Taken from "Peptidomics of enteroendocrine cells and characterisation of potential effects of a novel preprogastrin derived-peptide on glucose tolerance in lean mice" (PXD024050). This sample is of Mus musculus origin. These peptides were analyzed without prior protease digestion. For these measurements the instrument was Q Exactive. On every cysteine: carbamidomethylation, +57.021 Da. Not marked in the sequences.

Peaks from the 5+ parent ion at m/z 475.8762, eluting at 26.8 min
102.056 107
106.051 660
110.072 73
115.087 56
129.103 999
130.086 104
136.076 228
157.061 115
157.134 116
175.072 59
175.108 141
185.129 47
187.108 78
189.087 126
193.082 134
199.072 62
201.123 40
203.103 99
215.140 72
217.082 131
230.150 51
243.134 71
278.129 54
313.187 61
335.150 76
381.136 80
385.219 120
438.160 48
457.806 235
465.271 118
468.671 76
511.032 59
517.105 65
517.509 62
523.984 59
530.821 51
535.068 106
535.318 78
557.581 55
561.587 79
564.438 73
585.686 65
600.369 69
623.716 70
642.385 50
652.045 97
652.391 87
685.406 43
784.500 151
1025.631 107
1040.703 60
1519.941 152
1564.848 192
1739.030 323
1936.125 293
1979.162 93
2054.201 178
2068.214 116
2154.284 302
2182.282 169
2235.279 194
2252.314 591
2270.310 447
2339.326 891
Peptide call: TTKAVVVKKIETRDGKLVSESS - 90%
Modifications: none
Chemical formula: C102H183N29O35
Error: +0.6 ppm
Share of listed intensity explained: 28%
Backbone bonds with an ion: 7 of 21
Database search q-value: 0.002
Species: Mus musculus
Neutral mass: 2374.345 Da
Residues whose order the peaks leave open: K3-V6, V7-D14, G15-K16, L17-S19
Peak identities:
m/z 106.051: y1
m/z 193.082: y2
m/z 203.103: b2
m/z 600.369: b6
m/z 523.984: b14 3+
m/z 585.686: b16 3+
m/z 2054.201: b19
m/z 685.406: b19 3+
m/z 2270.310: b21
m/z 175.072: y2-H2O
m/z 313.187: b3-H2O
m/z 2252.314: b21-H2O
m/z 175.108: a2
m/z 102.056: imm(E)